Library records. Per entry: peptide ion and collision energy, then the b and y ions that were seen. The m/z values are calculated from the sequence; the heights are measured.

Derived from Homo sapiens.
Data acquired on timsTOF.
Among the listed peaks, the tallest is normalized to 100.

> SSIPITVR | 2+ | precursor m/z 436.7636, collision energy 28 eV
mz: 274.187 height: 12 label: y2
mz: 375.235 height: 26 label: y3
mz: 488.319 height: 12 label: y4
mz: 585.372 height: 100 label: y5
mz: 599.340 height: 1 label: b6
mz: 698.456 height: 9 label: y6
mz: 785.488 height: 6 label: y7

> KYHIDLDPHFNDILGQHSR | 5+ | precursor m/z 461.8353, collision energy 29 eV
mz: 292.166 height: 19 label: b2
mz: 329.171 height: 100 label: b5++
mz: 399.210 height: 55 label: y3
mz: 429.224 height: 56 label: b3
mz: 527.268 height: 79 label: y4
mz: 560.283 height: 96 label: b9++
mz: 584.290 height: 85 label: y5
mz: 662.331 height: 97 label: y11++
mz: 697.374 height: 83 label: y6
mz: 770.420 height: 48 label: b6
mz: 810.458 height: 49 label: y7
mz: 885.446 height: 41 label: b7
mz: 925.485 height: 52 label: y8
mz: 1039.528 height: 7 label: y9
mz: 1186.596 height: 45 label: y10

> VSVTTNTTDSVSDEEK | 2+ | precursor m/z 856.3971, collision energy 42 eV
mz: 276.155 height: 100 label: y2
mz: 387.224 height: 31 label: b4
mz: 405.198 height: 33 label: y3
mz: 488.271 height: 29 label: b5
mz: 520.225 height: 75 label: y4
mz: 602.314 height: 59 label: b6
mz: 607.257 height: 42 label: y5
mz: 703.362 height: 48 label: b7
mz: 706.325 height: 56 label: y6
mz: 793.357 height: 53 label: y7
mz: 908.384 height: 55 label: y8
mz: 1009.432 height: 18 label: y9
mz: 1110.480 height: 56 label: y10
mz: 1224.523 height: 47 label: y11
mz: 1325.570 height: 26 label: y12
mz: 1426.618 height: 28 label: y13
mz: 1612.718 height: 46 label: y15

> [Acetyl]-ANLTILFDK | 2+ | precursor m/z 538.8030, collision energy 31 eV
mz: 262.140 height: 23 label: y2
mz: 409.208 height: 100 label: y3
mz: 442.230 height: 25 label: b4
mz: 522.292 height: 75 label: y4
mz: 555.314 height: 18 label: b5
mz: 736.424 height: 5 label: y6
mz: 815.466 height: 14 label: b7
mz: 849.508 height: 10 label: y7
mz: 963.551 height: 15 label: y8

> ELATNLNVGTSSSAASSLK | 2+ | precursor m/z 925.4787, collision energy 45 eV
mz: 314.171 height: 100 label: b3
mz: 505.298 height: 26 label: y5
mz: 576.335 height: 42 label: y6
mz: 642.346 height: 52 label: b6
mz: 663.367 height: 58 label: y7
mz: 750.399 height: 43 label: y8
mz: 756.389 height: 65 label: b7
mz: 837.431 height: 58 label: y9
mz: 855.457 height: 26 label: b8
mz: 938.479 height: 66 label: y10
mz: 995.500 height: 56 label: y11
mz: 1208.612 height: 60 label: y13

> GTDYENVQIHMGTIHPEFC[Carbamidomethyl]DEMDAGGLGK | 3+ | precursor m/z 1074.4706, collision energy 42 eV
mz: 680.252 height: 62 label: b6
mz: 779.321 height: 52 label: b7
mz: 831.848 height: 47 label: y15++
mz: 848.891 height: 71 label: b15++
mz: 877.408 height: 51 label: y9
mz: 967.425 height: 100 label: y18++
mz: 1158.016 height: 42 label: y21++
mz: 1360.557 height: 47 label: b23++
mz: 1474.654 height: 46 label: y26++
mz: 1525.630 height: 47 label: y14

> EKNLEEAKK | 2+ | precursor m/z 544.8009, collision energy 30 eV
mz: 372.188 height: 42 label: b3
mz: 475.287 height: 52 label: y4
mz: 604.330 height: 41 label: y5
mz: 717.414 height: 92 label: y6
mz: 814.394 height: 7 label: b7
mz: 831.457 height: 44 label: y7
mz: 942.489 height: 100 label: b8

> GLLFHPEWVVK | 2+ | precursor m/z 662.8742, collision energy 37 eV
mz: 284.197 height: 58 label: b3
mz: 345.250 height: 36 label: y3
mz: 531.329 height: 58 label: y4
mz: 568.324 height: 74 label: b5
mz: 660.372 height: 21 label: y5
mz: 665.377 height: 33 label: b6
mz: 757.424 height: 100 label: y6
mz: 794.420 height: 26 label: b7
mz: 894.483 height: 21 label: y7
mz: 980.499 height: 44 label: b8
mz: 1041.552 height: 40 label: y8
mz: 1079.567 height: 33 label: b9
mz: 1154.636 height: 46 label: y9
mz: 1178.636 height: 23 label: b10

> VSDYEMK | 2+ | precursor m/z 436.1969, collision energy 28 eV
mz: 278.153 height: 36 label: y2
mz: 407.196 height: 51 label: y3
mz: 570.259 height: 29 label: y4
mz: 685.286 height: 21 label: y5
mz: 772.318 height: 100 label: y6

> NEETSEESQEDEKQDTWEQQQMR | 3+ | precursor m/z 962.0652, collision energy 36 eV
mz: 434.218 height: 60 label: y3
mz: 474.183 height: 91 label: b4
mz: 562.277 height: 45 label: y4
mz: 690.335 height: 50 label: y5
mz: 739.346 height: 63 label: y11++
mz: 989.932 height: 94 label: y15++
mz: 1033.448 height: 100 label: y16++
mz: 1097.969 height: 32 label: y17++
mz: 1106.505 height: 61 label: y8
mz: 1290.018 height: 70 label: b21++

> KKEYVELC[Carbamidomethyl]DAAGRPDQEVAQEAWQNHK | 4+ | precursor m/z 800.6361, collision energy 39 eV
mz: 356.680 height: 49 label: y5++
mz: 392.198 height: 79 label: y6++
mz: 520.749 height: 49 label: y8++
mz: 526.273 height: 100 label: y4
mz: 556.268 height: 71 label: y9++
mz: 583.282 height: 90 label: b9++
mz: 654.319 height: 78 label: b11++
mz: 712.353 height: 41 label: y5
mz: 760.880 height: 71 label: b13++
mz: 777.414 height: 75 label: b6
mz: 783.390 height: 73 label: y6
mz: 791.866 height: 72 label: y13++
mz: 840.392 height: 49 label: y14++
mz: 890.498 height: 41 label: b7
mz: 912.432 height: 56 label: y7
mz: 995.470 height: 41 label: b17++
mz: 1017.991 height: 50 label: y18++
mz: 1040.491 height: 40 label: y8
mz: 1045.005 height: 51 label: b18++
mz: 1075.504 height: 22 label: y19++
mz: 1080.523 height: 34 label: b19++
mz: 1111.528 height: 19 label: y9
mz: 1165.556 height: 39 label: b9
mz: 1244.592 height: 43 label: b22++
mz: 1276.583 height: 45 label: y22++

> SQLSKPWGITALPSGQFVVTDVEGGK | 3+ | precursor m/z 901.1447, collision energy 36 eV
mz: 402.709 height: 41 label: y8++
mz: 416.214 height: 21 label: b4
mz: 489.267 height: 15 label: y5
mz: 525.777 height: 28 label: y10++
mz: 544.309 height: 25 label: b5
mz: 549.801 height: 34 label: b10++
mz: 585.319 height: 100 label: b11++
mz: 604.294 height: 16 label: y6
mz: 641.861 height: 28 label: b12++
mz: 690.388 height: 22 label: b13++
mz: 705.341 height: 37 label: y7
mz: 710.359 height: 33 label: y14++
mz: 766.901 height: 42 label: y15++
mz: 804.410 height: 20 label: y8
mz: 826.444 height: 31 label: b16++
mz: 852.944 height: 32 label: y17++
mz: 884.462 height: 36 label: b8
mz: 899.978 height: 26 label: b17++
mz: 903.478 height: 57 label: y9
mz: 997.547 height: 11 label: b9
mz: 1031.036 height: 29 label: y20++
mz: 1050.547 height: 45 label: y10
mz: 1098.594 height: 10 label: b10
mz: 1143.610 height: 15 label: y22++
mz: 1178.605 height: 20 label: y11
mz: 1322.659 height: 16 label: y13
mz: 1419.711 height: 28 label: y14
mz: 1651.880 height: 9 label: b16

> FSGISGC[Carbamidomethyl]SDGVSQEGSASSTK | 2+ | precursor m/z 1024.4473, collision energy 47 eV
mz: 405.213 height: 21 label: b4
mz: 422.225 height: 24 label: y4
mz: 492.245 height: 100 label: b5
mz: 493.262 height: 22 label: y5
mz: 709.297 height: 14 label: b7
mz: 766.358 height: 23 label: y8
mz: 894.416 height: 48 label: y9
mz: 911.356 height: 20 label: b9
mz: 968.378 height: 30 label: b10
mz: 981.448 height: 33 label: y10
mz: 1067.446 height: 14 label: b11
mz: 1137.538 height: 39 label: y12
mz: 1252.565 height: 48 label: y13
mz: 1339.597 height: 29 label: y14